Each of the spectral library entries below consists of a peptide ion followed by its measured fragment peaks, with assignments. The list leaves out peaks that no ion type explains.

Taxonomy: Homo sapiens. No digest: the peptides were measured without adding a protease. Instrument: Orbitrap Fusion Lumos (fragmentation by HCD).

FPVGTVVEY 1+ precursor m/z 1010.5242
120.081[23%] "Imm-F",
136.076[44%] "Imm-Y",
217.133[74%] "a2",
240.134[95%] "VGT-H2O internal",
245.128[85%] "b2",
254.150[54%] "PVG internal",
258.144[25%] "VGT internal",
293.114[34%] "y2-H2O",
344.198[22%] "b3",
355.198[55%] "PVGT internal",
357.214[31%] "VGTV internal",
401.218[42%] "b4",
454.266[50%] "PVGTV internal",
474.274[24%] "a5",
484.254[94%] "b5-H2O",
502.265[33%] "b5",
553.335[33%] "PVGTVV internal",
573.339[100%] "a6",
583.325[68%] "b6-H2O",
601.335[60%] "b6",
672.408[43%] "a7",
682.388[35%] "b7-H2O",
700.404[37%] "b7",
811.434[23%] "b8-H2O",
829.448[20%] "b8"
Chance of being right: 99%